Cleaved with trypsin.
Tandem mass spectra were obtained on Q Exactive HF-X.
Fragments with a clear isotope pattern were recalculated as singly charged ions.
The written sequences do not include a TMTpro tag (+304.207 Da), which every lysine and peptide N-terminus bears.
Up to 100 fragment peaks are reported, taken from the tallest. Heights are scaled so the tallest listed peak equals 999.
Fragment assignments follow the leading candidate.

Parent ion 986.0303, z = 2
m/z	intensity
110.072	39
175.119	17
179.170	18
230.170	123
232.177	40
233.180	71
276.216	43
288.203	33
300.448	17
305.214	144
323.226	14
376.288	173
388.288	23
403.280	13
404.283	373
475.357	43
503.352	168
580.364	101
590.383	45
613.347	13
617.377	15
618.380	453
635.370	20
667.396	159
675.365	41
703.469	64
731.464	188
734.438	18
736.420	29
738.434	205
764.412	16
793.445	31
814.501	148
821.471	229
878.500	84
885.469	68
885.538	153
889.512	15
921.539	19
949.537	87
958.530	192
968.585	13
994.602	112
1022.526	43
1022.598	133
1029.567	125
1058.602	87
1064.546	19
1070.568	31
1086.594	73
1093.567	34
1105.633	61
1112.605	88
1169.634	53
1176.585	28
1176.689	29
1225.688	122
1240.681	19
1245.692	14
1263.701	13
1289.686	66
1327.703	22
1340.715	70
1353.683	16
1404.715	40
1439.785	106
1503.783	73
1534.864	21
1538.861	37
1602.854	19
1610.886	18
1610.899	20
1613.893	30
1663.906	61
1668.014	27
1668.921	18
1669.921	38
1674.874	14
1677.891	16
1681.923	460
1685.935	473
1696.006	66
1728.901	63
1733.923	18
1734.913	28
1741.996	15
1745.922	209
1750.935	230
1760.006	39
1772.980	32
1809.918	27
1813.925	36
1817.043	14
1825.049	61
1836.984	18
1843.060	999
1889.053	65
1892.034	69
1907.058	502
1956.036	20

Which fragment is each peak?
580.364 y2+ +KE; 667.396 y3+ +S; 738.434 y4+ +A; 885.469 y5+ +M[Oxidation]; 1022.526 y6+ +H; 1093.567 y7+ +A; 1353.683 y9+ +LM[Oxidation]; 404.283 b1+ +V; 503.352 b2+ +V; 618.380 b3+ +D; 731.464 b4+ +L; 878.500 b5+ +M[Oxidation]; 949.537 b6+ +A; 1086.594 b7+ +H; 821.471 y5-CH4SO+; 958.530 y6-CH4SO+; 1029.567 y7-CH4SO+; 1289.686 y9-CH4SO+; 1404.715 y10-CH4SO+; 1503.783 y11-CH4SO+; 814.501 b5-CH4SO+; 885.538 b6-CH4SO+; 1022.598 b7-CH4SO+; 1169.634 b8-CH4SO+; 1327.703 b10-CH4SO+; 1760.006 b11-CH4SO+; 376.288 a1+; 475.357 a2+; 590.383 a3+; 703.469 a4+; 921.539 a6+; 1058.602 a7+; 110.072 imm H; 305.214 tag ion

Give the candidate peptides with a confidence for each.
VVDLM[Oxidation]AHM[Oxidation]ASKE
Posterior probability: 0.99

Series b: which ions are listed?
b1, b2, b3, b4, b5, b6 and b7.